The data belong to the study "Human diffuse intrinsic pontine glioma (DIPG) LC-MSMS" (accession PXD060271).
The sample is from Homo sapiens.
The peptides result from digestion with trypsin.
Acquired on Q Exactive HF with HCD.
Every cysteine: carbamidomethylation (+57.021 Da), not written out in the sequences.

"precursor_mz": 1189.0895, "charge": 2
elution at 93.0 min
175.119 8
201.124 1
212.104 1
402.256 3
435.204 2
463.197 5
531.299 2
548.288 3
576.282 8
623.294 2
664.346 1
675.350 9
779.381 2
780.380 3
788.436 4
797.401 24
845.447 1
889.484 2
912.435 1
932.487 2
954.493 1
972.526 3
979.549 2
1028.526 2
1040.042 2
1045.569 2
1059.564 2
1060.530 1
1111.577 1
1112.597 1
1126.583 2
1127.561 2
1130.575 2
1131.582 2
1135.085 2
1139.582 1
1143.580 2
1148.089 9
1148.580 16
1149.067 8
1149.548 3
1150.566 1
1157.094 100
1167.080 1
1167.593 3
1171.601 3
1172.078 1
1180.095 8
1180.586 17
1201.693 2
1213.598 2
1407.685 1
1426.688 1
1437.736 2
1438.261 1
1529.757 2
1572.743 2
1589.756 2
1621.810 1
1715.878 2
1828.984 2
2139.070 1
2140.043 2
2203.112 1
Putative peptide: (pyro)-QFGFIVLTTSAGIM(ox)DHEEARR, probability 99%
PTMs: cyclisation to pyroglutamate on the N-terminus and oxidation on M14
Chemical formula: C104H161N29O33S
Error: +4.7 ppm
Explained intensity: 36%
Bond coverage: 10 of 20
From protein: Small ribosomal subunit protein uS8 (RPS15A, P62244)
Residues: 98-118
Species: Homo sapiens
Order taken from the database: Q1-F4, T9-M14, H16-E17, A19-R20
Identified fragments:
797.401 → y6
1180.586 → precursor-17(2+)
675.350 → b6
576.282 → b5
1180.095 → precursor-18(2+)
175.119 → y1
463.197 → b4
788.436 → b7
972.526 → b9-18
780.380 → y6-17
402.256 → y3
548.288 → a5
531.299 → y4
1059.564 → b10-18
435.204 → a4
779.381 → y6-18
1131.582 → b11-17
1130.575 → b11-18
889.484 → b8
1589.756 → y14
912.435 → y7
1060.530 → b10-17